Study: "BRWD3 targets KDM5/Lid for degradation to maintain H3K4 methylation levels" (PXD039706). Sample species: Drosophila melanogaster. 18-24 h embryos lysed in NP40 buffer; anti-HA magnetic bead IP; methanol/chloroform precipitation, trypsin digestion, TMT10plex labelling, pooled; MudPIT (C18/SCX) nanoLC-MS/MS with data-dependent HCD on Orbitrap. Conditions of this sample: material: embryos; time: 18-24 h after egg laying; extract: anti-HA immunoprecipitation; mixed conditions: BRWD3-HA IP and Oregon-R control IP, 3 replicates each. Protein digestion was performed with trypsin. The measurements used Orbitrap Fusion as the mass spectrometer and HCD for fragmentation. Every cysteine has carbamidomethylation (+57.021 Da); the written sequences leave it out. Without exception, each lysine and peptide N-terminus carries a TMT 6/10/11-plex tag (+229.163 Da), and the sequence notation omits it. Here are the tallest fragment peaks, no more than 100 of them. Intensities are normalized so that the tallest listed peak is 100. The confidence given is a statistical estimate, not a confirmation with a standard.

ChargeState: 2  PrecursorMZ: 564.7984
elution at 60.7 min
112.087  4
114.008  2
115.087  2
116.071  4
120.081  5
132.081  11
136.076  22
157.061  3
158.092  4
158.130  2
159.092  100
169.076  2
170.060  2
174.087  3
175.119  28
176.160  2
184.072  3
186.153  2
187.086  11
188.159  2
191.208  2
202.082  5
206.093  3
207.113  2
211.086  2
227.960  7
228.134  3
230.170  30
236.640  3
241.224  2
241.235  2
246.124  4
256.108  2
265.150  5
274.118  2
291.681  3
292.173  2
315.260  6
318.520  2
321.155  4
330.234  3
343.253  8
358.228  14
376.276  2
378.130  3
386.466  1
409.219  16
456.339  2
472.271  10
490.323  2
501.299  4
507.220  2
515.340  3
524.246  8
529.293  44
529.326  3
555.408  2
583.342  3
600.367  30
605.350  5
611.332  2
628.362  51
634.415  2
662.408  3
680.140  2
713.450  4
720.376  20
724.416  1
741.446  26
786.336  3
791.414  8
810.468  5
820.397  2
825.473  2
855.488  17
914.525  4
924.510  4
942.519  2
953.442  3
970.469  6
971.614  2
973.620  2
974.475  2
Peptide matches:
  IFDDAYR (confidence 99%)
Chemical formula: C49[13C]4H78N11[15N]O15; Monoisotopic mass: 1127.5814 Da; Error: +0.7 ppm; Intensity explained: 28%; Observed mass: 1127.582 Da
Labelled peaks:
imm. R-NH3 112.087
imm. F 120.081
imm. Y 136.076
y1-NH3 158.092
y1 175.119
intact tag 230.170
a1 315.260
y2-NH3 321.155
b1 343.253
FDD internal 378.130
y3 409.219
b2 490.323
y4-NH3 507.220
y4 524.246
b3 605.350
b4 720.376
y6 786.336
b5 791.414